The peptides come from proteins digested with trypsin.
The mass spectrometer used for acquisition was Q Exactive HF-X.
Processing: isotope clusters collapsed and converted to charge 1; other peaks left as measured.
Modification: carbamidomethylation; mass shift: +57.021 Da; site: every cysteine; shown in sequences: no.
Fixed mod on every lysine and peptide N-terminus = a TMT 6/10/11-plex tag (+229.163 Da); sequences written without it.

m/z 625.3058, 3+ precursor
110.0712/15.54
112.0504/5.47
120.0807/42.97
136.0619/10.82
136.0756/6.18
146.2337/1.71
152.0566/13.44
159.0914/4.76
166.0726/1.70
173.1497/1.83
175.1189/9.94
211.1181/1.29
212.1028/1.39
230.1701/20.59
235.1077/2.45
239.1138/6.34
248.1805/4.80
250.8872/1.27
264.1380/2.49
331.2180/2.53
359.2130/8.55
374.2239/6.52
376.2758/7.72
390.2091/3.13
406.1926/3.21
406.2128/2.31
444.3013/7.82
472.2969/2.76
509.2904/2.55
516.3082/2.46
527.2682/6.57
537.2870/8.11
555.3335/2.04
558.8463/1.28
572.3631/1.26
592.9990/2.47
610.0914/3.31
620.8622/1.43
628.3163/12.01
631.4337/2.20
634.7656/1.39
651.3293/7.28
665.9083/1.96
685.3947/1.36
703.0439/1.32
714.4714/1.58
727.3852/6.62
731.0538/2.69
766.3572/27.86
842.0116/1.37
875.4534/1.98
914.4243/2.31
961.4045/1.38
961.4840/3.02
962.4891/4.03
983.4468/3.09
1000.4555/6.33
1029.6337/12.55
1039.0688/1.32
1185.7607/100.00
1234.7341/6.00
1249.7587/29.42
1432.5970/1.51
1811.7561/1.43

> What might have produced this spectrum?
GSYNDFSFVTHTNR
Probability: 0.99

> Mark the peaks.
m/z 110.0712: imm(H)
m/z 120.0807: imm(F)
m/z 136.0756: imm(Y)
m/z 175.1189: y1
m/z 230.1701: tag ion
m/z 264.1380: y4(2+)
m/z 374.2239: b2
m/z 390.2091: y3
m/z 509.2904: a3
m/z 527.2682: y4
m/z 537.2870: b3
m/z 628.3163: y5
m/z 651.3293: b4
m/z 727.3852: y6
m/z 766.3572: b5
m/z 961.4840: y8
m/z 1000.4555: b7

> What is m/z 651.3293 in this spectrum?
m/z 651.3293 is due to b4, that is, the first 4 residues (GSYN), charge 1+.

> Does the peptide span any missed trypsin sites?
No missed sites.